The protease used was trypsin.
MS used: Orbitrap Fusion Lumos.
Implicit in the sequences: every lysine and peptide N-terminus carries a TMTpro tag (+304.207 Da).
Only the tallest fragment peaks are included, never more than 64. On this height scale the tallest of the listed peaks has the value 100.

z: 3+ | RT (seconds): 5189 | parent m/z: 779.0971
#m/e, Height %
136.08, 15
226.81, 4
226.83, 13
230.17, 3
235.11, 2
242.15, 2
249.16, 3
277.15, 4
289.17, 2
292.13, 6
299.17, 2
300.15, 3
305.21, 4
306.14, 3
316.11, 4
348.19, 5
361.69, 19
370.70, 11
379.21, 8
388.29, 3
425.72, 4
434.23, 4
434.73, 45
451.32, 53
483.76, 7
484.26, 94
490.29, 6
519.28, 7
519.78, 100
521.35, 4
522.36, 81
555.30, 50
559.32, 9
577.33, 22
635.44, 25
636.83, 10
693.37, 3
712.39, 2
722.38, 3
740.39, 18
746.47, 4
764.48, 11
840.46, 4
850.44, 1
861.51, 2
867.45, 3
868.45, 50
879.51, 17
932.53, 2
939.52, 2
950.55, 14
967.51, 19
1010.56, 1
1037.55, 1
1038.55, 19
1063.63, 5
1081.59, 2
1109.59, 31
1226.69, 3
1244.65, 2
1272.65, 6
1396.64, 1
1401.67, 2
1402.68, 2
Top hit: NASYQVAAYLADEIAK - near certain
Modifications: only the fixed ones
Calculated mass: 2334.2717 Da
Precursor error: -0.9 ppm
Bond coverage: 14 of 15
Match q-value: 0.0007
Precursor neutral mass: 2334.269 Da
Order not shown by the fragments: N1-A2
Peaks accounted for: 136.08 (Imm-Y), 235.11 (int AY), 242.15 (int VAA), 249.16 (int YL-CO), 277.15 (int YL), 292.13 (int YQ), 299.17 (int QVA), 300.15 (int LAD), 305.21 (cleaved tag), 306.14 (int AAY), 316.11 (int ADE), 348.19 (int AYL), 451.32 (y1), 490.29 (b2), 522.36 (y2), 559.32 (b3-H2O), 577.33 (b3), 635.44 (y3), 712.39 (a4), 722.38 (b4-H2O), 740.39 (b4), 746.47 (y4-H2O), 764.48 (y4), 850.44 (b5-H2O), 861.51 (y5-H2O), 868.45 (b5), 879.51 (y5), 932.53 (y6-H2O), 939.52 (a6), 950.55 (y6), 967.51 (b6), 1010.56 (a7), 1038.55 (b7), 1063.63 (y7), 1081.59 (a8), 1109.59 (b8), 1226.69 (y8), 1244.65 (a9), 1272.65 (b9)